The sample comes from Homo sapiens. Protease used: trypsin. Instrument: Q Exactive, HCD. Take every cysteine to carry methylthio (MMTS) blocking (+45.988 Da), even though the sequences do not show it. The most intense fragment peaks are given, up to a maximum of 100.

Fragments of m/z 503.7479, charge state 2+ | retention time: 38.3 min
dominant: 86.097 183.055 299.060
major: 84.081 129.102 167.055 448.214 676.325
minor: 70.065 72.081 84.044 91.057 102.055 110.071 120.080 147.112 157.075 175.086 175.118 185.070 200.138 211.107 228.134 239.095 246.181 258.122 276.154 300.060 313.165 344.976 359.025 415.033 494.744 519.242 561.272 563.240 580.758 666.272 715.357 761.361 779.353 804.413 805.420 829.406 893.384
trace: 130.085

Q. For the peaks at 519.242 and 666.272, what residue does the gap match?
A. Gap: 147.030 | Match: methionine (M) with oxidation | Residue mass: 147.035

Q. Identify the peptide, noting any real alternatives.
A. INIM[Oxidation]NEEK
How sure: 99%

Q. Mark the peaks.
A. y1 (147.112), y2 (276.154), y4 (519.242), y5 (666.272), y6 (779.353), b2 (228.134), y1-18 (129.102), y1-17 (130.085), y6-64 (715.357), b2-17 (211.107), a2 (200.138), precursor-18^2+ (494.744), imm(E-18) (84.044), imm(K-17) (84.081), imm(L/I) (86.097), imm(E) (102.055)

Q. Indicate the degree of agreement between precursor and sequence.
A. The theoretical m/z is 503.7473, which gives an error of +1.1 ppm.